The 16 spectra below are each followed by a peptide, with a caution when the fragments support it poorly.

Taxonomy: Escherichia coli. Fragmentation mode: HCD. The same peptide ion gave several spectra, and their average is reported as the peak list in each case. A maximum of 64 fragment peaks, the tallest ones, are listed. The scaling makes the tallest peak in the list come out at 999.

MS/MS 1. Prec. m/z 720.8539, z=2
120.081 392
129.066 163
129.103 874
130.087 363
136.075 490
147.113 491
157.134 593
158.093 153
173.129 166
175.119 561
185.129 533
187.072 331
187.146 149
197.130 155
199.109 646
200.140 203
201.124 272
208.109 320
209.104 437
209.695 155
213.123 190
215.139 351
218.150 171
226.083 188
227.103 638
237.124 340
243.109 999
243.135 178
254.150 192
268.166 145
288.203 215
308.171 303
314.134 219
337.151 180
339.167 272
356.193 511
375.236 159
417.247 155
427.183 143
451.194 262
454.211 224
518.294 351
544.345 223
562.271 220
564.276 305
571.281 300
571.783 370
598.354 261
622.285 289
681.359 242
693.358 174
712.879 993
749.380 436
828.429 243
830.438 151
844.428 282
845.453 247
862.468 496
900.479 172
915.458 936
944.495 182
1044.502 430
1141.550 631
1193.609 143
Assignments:
m/z 120.08: Imm-F
m/z 129.10: y1-H2O
m/z 130.09: y1-NH3
m/z 136.08: Imm-Y
m/z 147.11: y1
m/z 187.07: b2
m/z 200.14: y2-H2O
m/z 201.12: y2-NH3
m/z 218.15: y2
m/z 314.13: int PES
m/z 417.25: y4
m/z 518.29: y5
m/z 562.27: y10-H2O^2+
m/z 571.28: y10^2+
m/z 571.78: y10^2+ isotope
m/z 681.36: y6
m/z 828.43: y7
m/z 915.46: y8
m/z 1044.50: y9
m/z 1141.55: y10
ID: ADLPESFYTQAAK [secure]
PTMs: none

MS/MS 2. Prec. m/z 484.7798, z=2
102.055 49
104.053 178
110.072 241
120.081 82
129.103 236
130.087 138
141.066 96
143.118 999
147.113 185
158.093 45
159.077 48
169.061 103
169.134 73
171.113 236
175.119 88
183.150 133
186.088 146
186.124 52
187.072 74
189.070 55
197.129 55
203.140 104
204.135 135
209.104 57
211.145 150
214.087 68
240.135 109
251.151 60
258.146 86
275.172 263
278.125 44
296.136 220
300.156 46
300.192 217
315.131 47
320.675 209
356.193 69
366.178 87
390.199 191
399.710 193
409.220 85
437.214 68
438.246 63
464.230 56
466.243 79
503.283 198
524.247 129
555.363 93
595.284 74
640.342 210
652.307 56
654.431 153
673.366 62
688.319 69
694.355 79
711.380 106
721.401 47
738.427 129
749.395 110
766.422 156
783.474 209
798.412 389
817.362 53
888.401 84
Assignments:
m/z 102.06: Imm-E
m/z 158.09: a2
m/z 169.06: b2-NH3
m/z 186.09: b2
m/z 203.14: y2
m/z 315.13: b3
m/z 555.36: y5
m/z 654.43: y6
m/z 738.43: a7
m/z 749.40: b7-NH3
m/z 766.42: b7
m/z 783.47: y7
ID: ANEVRPVLA [probable]
PTMs: none

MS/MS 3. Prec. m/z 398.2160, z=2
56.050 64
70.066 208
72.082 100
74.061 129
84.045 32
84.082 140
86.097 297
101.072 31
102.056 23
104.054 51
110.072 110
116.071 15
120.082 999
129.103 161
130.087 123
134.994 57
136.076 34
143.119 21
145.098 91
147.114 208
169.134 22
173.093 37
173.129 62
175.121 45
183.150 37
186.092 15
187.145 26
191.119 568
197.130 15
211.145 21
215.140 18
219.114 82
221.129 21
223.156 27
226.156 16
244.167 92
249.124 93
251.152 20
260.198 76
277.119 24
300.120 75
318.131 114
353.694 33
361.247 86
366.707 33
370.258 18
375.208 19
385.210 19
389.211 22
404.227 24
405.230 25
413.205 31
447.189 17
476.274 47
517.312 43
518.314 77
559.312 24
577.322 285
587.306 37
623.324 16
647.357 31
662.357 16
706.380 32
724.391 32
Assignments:
m/z 74.06: Imm-T
m/z 84.08: Imm-K-NH3
m/z 86.10: Imm-L/I
m/z 120.08: Imm-F
m/z 129.10: y1-H2O
m/z 130.09: y1-NH3
m/z 147.11: y1
m/z 187.15: int TI-CO
m/z 191.12: a2
m/z 197.13: int TI-H2O
m/z 215.14: int TI
m/z 219.11: b2
m/z 221.13: int FT-CO
m/z 249.12: int FT
m/z 260.20: y2
m/z 300.12: int TDT-H2O
m/z 318.13: int TDT
m/z 353.69: y6-H2O^2+
m/z 361.25: y3
m/z 389.21: prec-H2O^2+
m/z 476.27: y4
m/z 559.31: y5-H2O
m/z 577.32: y5
m/z 706.38: y6-H2O
m/z 724.39: y6
ID: AFTDTIK [secure]
PTMs: none

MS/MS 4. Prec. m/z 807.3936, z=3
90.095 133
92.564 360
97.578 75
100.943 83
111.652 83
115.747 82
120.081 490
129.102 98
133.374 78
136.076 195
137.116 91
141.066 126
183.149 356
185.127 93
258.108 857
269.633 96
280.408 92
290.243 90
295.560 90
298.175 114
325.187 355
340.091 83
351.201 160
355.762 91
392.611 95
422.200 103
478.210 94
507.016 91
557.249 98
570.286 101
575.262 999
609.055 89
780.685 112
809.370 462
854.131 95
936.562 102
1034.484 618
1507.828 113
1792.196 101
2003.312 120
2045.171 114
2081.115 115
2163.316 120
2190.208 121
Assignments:
m/z 120.08: Imm-F
m/z 129.10: y1-H2O
m/z 185.13: int AI
m/z 258.11: b3
m/z 298.18: int PLS
m/z 478.21: y5
m/z 557.25: b6
m/z 570.29: int PLSANS
m/z 575.26: y6
m/z 809.37: y8
m/z 1034.48: y10
ID: ADAIN[Deamidated]APLSANSFLPQPHPGNCGK [favoured]; else ADAINAPLSAN[Deamidated]SFLPQPHPGNCGK [outside chance]
The fragments leave the site open.

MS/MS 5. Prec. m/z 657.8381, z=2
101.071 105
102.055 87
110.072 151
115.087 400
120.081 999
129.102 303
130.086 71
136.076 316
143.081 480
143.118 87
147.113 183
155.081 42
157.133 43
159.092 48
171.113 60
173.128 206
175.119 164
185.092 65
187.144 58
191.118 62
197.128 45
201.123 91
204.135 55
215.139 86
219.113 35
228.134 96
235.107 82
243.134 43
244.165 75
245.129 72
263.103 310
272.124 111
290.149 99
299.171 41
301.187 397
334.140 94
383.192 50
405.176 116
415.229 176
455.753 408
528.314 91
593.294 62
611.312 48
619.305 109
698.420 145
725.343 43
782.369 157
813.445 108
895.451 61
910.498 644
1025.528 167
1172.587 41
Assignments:
m/z 115.09: a2
m/z 120.08: Imm-F
m/z 129.10: y1-H2O
m/z 130.09: y1-NH3
m/z 143.08: b2
m/z 143.12: int GL-CO
m/z 147.11: y1
m/z 155.08: int PG
m/z 171.11: int GL
m/z 191.12: int AF-CO
m/z 204.14: y2
m/z 219.11: int AF
m/z 228.13: int LN
m/z 235.11: int FD-CO
m/z 263.10: int FD
m/z 290.15: b3
m/z 301.19: y3
m/z 334.14: int AFD
m/z 383.19: int PDGL
m/z 405.18: b4
m/z 415.23: y4
m/z 455.75: y9^2+
m/z 528.31: y5
m/z 698.42: y7
m/z 813.45: y8
m/z 910.50: y9
m/z 1025.53: y10
m/z 1172.59: y11
ID: AAFDPDGLLNPGK [secure]
PTMs: none

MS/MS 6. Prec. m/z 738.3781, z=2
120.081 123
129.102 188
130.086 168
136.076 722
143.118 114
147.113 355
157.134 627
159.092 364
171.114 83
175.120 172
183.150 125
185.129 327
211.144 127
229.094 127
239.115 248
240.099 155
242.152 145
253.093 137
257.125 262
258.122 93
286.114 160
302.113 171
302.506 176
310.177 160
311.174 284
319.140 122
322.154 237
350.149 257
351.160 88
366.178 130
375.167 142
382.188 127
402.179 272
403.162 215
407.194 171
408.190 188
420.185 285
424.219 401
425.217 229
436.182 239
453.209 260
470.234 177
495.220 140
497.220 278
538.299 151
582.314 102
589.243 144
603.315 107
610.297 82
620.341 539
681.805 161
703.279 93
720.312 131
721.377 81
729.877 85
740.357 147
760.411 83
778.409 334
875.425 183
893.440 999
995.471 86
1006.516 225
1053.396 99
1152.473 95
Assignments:
m/z 129.10: y1-H2O
m/z 130.09: y1-NH3
m/z 136.08: Imm-Y
m/z 143.12: int LG-CO
m/z 147.11: y1
m/z 157.13: a2
m/z 171.11: int LG
m/z 185.13: b2
m/z 229.09: int NN
m/z 242.15: b3
m/z 286.11: int GNN
m/z 310.18: y2
m/z 311.17: int PVN
m/z 407.19: y3-NH3
m/z 424.22: y3
m/z 425.22: y3 isotope
m/z 453.21: b5-NH3
m/z 470.23: b5
m/z 603.32: y5-NH3
m/z 620.34: y5
m/z 721.38: y6
m/z 729.88: prec-NH3^2+
m/z 760.41: y7-H2O
m/z 778.41: y7
m/z 875.43: y8-H2O
m/z 893.44: y8
m/z 1006.52: y9
ID: ALGNNIN[Deamidated]GTPVNYK [secure]
PTMs: deamidation on N7

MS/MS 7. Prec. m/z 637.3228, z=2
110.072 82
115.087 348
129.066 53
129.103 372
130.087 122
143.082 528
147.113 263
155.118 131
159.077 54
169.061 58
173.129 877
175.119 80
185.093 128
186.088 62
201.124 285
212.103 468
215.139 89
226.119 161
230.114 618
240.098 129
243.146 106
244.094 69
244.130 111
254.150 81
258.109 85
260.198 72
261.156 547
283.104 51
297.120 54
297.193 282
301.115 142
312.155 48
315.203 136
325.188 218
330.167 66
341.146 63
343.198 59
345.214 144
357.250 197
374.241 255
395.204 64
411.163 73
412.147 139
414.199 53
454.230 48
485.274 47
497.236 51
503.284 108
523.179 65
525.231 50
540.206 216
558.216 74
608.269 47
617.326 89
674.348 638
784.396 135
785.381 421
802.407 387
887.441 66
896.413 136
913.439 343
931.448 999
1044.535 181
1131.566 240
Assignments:
m/z 115.09: a2
m/z 129.10: y1-H2O
m/z 130.09: y1-NH3
m/z 143.08: b2
m/z 147.11: y1
m/z 159.08: int AS
m/z 173.13: int SI-CO
m/z 186.09: int QG
m/z 201.12: int SI
m/z 212.10: b3-H2O
m/z 230.11: b3
m/z 240.10: int EQ-H2O
m/z 243.15: y2-H2O
m/z 244.09: int NE
m/z 244.13: y2-NH3
m/z 258.11: int EQ
m/z 261.16: y2
m/z 283.10: int GNE-H2O
m/z 301.12: int GNE
m/z 312.16: int SIE-H2O
m/z 315.20: a4
m/z 325.19: b4-H2O
m/z 330.17: int SIE
m/z 343.20: b4
m/z 374.24: y3
m/z 414.20: int GNEI
m/z 454.23: b5-H2O
m/z 485.27: y4-H2O
m/z 503.28: y4
m/z 617.33: y5
m/z 674.35: y6
m/z 784.40: y7-H2O
m/z 785.38: y7-NH3
m/z 802.41: y7
m/z 913.44: y8-H2O
m/z 931.45: y8
m/z 1044.54: y9
m/z 1131.57: y10
ID: AASIEQGNEINK [secure]
PTMs: none

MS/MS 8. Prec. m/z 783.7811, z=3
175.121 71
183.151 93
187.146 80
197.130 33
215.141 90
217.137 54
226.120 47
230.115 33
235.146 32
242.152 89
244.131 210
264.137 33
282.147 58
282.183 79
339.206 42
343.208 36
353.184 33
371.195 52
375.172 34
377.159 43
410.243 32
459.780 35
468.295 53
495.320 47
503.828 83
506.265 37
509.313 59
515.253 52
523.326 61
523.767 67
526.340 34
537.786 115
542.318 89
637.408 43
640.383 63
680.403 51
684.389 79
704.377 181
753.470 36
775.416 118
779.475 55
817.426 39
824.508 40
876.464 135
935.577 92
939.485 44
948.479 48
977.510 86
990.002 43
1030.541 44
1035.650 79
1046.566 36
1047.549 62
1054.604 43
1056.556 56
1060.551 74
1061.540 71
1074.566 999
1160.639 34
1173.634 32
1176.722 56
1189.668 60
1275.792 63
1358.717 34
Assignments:
m/z 175.12: y1
m/z 197.13: int VP
m/z 242.15: b3
m/z 282.18: int PLA
m/z 339.21: b4
m/z 343.21: y3
m/z 371.20: int PTTA
m/z 509.31: int PLALN
m/z 523.33: b6
m/z 537.79: y10^2+
m/z 637.41: int PLALNK
m/z 704.38: y6
m/z 775.42: y7
m/z 876.46: y8
m/z 977.51: y9
m/z 1054.60: y20^2+
m/z 1056.56: y10-H2O
m/z 1074.57: y10
m/z 1173.63: y11
m/z 1176.72: b12
m/z 1275.79: b13
m/z 1358.72: y13
ID: AGIPLALNKLNAVPTTAYPTPAR [secure]
PTMs: none

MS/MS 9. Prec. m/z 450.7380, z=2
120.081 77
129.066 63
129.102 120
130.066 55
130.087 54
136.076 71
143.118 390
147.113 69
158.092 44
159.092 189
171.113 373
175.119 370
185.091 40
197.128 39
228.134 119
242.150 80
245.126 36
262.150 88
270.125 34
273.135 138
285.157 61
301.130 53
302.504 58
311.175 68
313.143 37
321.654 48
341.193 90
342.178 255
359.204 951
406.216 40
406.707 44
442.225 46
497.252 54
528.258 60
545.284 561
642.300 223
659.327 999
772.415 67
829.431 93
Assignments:
m/z 129.07: b2
m/z 143.12: int GI-CO
m/z 158.09: y1-NH3
m/z 159.09: Imm-W
m/z 171.11: int GI
m/z 175.12: y1
m/z 185.09: int PS
m/z 228.13: int IN
m/z 242.15: b3
m/z 245.13: y2-NH3
m/z 262.15: y2
m/z 273.14: int NW-CO
m/z 285.16: int GIN
m/z 301.13: int NW
m/z 321.65: y5-NH3^2+
m/z 341.19: y3-H2O
m/z 342.18: y3-NH3
m/z 359.20: y3
m/z 406.22: y7-H2O^2+
m/z 406.71: y7-NH3^2+
m/z 442.23: prec-NH3^2+
m/z 528.26: y4-NH3
m/z 545.28: y4
m/z 642.30: y5-NH3
m/z 659.33: y5
m/z 772.42: y6
m/z 829.43: y7
ID: AGINWPSR [secure]
PTMs: none

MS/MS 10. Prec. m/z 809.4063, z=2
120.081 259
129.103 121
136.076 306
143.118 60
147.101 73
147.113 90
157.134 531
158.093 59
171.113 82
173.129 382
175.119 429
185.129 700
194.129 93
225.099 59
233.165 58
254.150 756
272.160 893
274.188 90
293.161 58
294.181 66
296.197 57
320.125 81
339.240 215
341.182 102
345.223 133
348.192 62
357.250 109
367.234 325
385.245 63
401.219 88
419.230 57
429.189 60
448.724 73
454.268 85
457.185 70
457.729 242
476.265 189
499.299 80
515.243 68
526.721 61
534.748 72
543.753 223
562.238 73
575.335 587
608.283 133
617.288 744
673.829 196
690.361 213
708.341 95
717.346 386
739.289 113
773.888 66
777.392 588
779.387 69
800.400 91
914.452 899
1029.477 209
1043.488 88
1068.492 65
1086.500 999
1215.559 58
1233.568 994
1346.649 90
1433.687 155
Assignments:
m/z 120.08: Imm-F
m/z 143.12: int AV-CO
m/z 157.13: a2
m/z 158.09: y1-NH3
m/z 171.11: int AV
m/z 175.12: y1
m/z 185.13: b2
m/z 225.10: int HS
m/z 254.15: b3-H2O
m/z 272.16: b3
m/z 274.19: y2
m/z 320.13: int FGD
m/z 345.22: y3
m/z 348.19: int SIF
m/z 357.25: a4
m/z 367.23: b4-H2O
m/z 385.25: b4
m/z 401.22: int VMAV
m/z 448.72: y8-H2O^2+
m/z 457.19: int FGDH
m/z 457.73: y8^2+
m/z 476.27: y4
m/z 515.24: y9^2+
m/z 534.75: y10-H2O^2+
m/z 543.75: y10^2+
m/z 575.34: y5
m/z 608.28: y11-H2O^2+
m/z 617.29: y11^2+
m/z 673.83: y12^2+
m/z 690.36: y6
m/z 708.34: y13-H2O^2+
m/z 717.35: y13^2+
m/z 773.89: y14^2+
m/z 777.39: y7
m/z 800.40: prec-H2O^2+
m/z 914.45: y8
m/z 1029.48: y9
m/z 1043.49: b10
m/z 1068.49: y10-H2O
m/z 1086.50: y10
m/z 1215.56: y11-H2O
m/z 1233.57: y11
m/z 1346.65: y12
m/z 1433.69: y13
ID: ALSIFGDHSDVMAVR [secure]
PTMs: none

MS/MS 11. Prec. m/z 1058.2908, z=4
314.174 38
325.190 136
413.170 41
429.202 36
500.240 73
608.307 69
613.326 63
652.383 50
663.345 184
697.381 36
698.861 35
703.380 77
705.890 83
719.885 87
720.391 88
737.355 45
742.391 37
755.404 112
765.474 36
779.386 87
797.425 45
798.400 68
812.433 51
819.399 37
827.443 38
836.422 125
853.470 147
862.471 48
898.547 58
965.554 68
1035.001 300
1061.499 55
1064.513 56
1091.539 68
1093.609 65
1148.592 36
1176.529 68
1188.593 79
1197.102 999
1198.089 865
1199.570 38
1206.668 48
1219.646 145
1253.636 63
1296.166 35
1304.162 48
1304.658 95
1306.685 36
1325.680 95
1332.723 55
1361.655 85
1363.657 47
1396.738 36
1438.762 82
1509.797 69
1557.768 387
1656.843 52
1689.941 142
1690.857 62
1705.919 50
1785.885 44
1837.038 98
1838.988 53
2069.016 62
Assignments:
m/z 314.17: b3
m/z 413.17: int PADE
m/z 429.20: b4
m/z 500.24: b5
m/z 613.33: b6
m/z 663.35: b12^2+
m/z 703.38: y6
m/z 719.89: b13^2+
m/z 720.39: b13^2+ isotope
m/z 755.40: b14^2+
m/z 779.39: y14^2+
m/z 812.43: b8
m/z 836.42: y23^3+
m/z 853.47: b16-H2O^2+
m/z 862.47: b16^2+
m/z 1035.00: y19^2+
m/z 1061.50: y9
m/z 1091.54: y20^2+
m/z 1176.53: y10
m/z 1188.59: y22-H2O^2+
m/z 1325.68: b12
m/z 1361.66: y12
m/z 1396.74: y26^2+
m/z 1438.76: b13
m/z 1509.80: b14
m/z 1557.77: y14
m/z 1656.84: y15
m/z 1705.92: b16-H2O
m/z 1785.89: y16
m/z 1837.04: b17
m/z 2069.02: y19
ID: AELDALQAEIRDIALTIPN[Deamidated]LPADEVPVGKDENDNVEVSR [secure]
PTMs: deamidation on N19

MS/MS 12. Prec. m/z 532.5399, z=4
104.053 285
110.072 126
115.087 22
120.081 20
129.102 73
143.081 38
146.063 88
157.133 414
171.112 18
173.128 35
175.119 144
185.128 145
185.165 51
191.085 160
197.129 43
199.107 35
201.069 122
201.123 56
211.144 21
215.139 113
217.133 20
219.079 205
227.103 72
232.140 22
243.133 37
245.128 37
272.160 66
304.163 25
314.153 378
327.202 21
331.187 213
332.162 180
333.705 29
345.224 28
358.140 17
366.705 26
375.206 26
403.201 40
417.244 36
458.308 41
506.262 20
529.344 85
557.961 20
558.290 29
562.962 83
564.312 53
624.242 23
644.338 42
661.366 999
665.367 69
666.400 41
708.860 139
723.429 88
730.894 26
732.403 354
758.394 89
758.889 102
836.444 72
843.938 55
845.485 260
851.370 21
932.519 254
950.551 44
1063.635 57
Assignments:
m/z 104.05: Imm-M
m/z 110.07: Imm-H
m/z 157.13: a2
m/z 175.12: y1
m/z 185.13: b2
m/z 232.14: y2
m/z 327.20: b4
m/z 333.71: y6^2+
m/z 345.22: y3
m/z 358.14: int PEM
m/z 458.31: y4
m/z 529.34: y5
m/z 624.24: int PEMHE
m/z 723.43: y7
ID: AIAAIPEMHELN[Deamidated]IGHAIIGR [secure]
PTMs: deamidation on N12

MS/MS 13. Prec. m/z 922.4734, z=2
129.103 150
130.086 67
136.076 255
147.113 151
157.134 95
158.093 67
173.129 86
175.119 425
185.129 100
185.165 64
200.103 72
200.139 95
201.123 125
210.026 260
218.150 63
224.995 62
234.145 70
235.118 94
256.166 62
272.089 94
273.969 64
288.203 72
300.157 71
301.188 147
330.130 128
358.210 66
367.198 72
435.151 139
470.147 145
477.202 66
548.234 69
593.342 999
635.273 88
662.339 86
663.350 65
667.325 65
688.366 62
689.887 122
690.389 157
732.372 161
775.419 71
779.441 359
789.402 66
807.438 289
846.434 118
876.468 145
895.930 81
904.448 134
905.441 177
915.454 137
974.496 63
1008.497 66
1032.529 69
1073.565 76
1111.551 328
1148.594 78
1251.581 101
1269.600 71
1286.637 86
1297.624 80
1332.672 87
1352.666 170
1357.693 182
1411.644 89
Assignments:
m/z 129.10: y1-H2O
m/z 130.09: y1-NH3
m/z 147.11: y1
m/z 157.13: a2
m/z 185.13: b2
m/z 200.14: y2-H2O
m/z 201.12: y2-NH3
m/z 218.15: y2
m/z 256.17: b3
m/z 367.20: b4-NH3
m/z 662.34: y6
m/z 663.35: y6 isotope
m/z 775.42: y7
m/z 876.47: y8
m/z 1332.67: y13
ID: ALAQQN[Deamidated]GGNITLTEDVAK [probable]; else ALAQQNGGN[Deamidated]ITLTEDVAK [outside chance]
The fragments leave the site open.
PTMs: deamidation on N6

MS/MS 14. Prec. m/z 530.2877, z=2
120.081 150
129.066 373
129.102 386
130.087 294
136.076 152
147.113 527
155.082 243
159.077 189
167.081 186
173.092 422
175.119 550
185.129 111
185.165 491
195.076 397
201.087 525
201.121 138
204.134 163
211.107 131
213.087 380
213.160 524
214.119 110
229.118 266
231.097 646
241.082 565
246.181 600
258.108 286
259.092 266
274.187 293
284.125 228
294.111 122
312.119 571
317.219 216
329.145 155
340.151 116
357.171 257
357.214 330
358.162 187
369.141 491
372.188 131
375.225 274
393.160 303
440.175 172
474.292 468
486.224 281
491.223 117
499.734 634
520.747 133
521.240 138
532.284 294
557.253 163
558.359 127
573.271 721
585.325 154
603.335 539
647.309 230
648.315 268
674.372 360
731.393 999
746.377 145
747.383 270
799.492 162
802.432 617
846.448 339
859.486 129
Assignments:
m/z 129.10: y1-H2O
m/z 130.09: y1-NH3
m/z 147.11: y1
m/z 173.09: a2
m/z 201.09: b2
m/z 204.13: y2
m/z 317.22: y3
m/z 558.36: y6
m/z 859.49: y9
ID: AEATEAGLLGK [secure]
PTMs: none

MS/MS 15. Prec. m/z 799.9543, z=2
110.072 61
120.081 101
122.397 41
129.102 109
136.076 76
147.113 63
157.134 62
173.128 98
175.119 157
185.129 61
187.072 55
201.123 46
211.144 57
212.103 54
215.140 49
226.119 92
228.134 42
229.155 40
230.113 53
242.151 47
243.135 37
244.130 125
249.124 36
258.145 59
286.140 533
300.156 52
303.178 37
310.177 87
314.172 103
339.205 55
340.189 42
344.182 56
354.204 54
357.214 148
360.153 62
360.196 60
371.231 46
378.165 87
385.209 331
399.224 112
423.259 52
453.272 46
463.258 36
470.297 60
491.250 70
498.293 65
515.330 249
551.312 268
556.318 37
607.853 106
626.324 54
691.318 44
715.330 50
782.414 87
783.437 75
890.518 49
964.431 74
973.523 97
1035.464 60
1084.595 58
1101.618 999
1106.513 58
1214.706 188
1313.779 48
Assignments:
m/z 120.08: Imm-F
m/z 129.10: y1-H2O
m/z 147.11: y1
m/z 157.13: int AL-CO
m/z 185.13: int AL
m/z 187.07: b2
m/z 211.14: int LP
m/z 212.10: int PN
m/z 258.15: a3
m/z 286.14: b3
m/z 314.17: int DVV
m/z 357.21: a4
m/z 385.21: b4
m/z 470.30: a5
m/z 498.29: b5
m/z 551.31: y9^2+
m/z 607.85: y10^2+
m/z 890.52: y7
m/z 1084.60: y9-NH3
m/z 1101.62: y9
m/z 1214.71: y10
m/z 1313.78: y11
ID: ADVVLPNQFQALRK [probable]
PTMs: none

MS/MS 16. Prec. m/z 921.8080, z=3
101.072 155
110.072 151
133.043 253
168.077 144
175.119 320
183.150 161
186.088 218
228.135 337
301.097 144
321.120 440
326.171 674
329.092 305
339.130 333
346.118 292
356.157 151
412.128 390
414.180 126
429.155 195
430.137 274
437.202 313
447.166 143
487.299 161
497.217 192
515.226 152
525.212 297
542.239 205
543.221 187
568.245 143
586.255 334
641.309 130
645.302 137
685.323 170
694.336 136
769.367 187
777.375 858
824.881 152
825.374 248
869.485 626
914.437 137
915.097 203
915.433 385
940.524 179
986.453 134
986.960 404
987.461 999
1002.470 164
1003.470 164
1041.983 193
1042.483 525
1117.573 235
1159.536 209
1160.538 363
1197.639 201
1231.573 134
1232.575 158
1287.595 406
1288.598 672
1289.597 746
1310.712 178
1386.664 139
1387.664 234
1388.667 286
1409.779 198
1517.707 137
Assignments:
m/z 101.07: a2
m/z 110.07: Imm-H
m/z 175.12: y1
m/z 228.14: b3
m/z 487.30: y4
m/z 869.49: y8
m/z 914.44: b11-H2O
m/z 940.52: y9
m/z 1310.71: y12
m/z 1409.78: y13
ID: AGVTSLGMGGTN[Deamidated]AHVVLEQAPAVDLQAR [probable]
PTMs: deamidation on N12